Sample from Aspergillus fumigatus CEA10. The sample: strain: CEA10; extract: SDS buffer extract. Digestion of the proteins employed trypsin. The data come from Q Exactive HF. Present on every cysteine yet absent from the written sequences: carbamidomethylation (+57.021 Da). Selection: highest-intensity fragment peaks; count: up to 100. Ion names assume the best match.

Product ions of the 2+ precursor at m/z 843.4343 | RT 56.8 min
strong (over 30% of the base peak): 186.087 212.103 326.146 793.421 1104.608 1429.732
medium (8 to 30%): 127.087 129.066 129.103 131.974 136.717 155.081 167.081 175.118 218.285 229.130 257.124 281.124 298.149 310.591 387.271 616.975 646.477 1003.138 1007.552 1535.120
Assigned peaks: {"127.087": "internal PG-CO", "129.066": "b2", "155.081": "internal PG", "175.118": "y1", "186.087": "b3", "212.103": "internal NP", "229.130": "a4", "257.124": "b4", "326.146": "internal PGGN", "387.271": "y3", "793.421": "y6", "1007.552": "y8", "1104.608": "y9", "1429.732": "y13"}
Call: AGGAPGGNPTLYQDLVR
Confidence in the match: 99%
Other contenders: none found
PTMs: none | Chemical formula: C73H116N22O24 | Theoretical neutral mass: 1684.8533 Da | Explained intensity: 73% | Residues whose order the peaks leave open: A1-G2, P5-N8, T10-L11, Y12-D14, L15-V16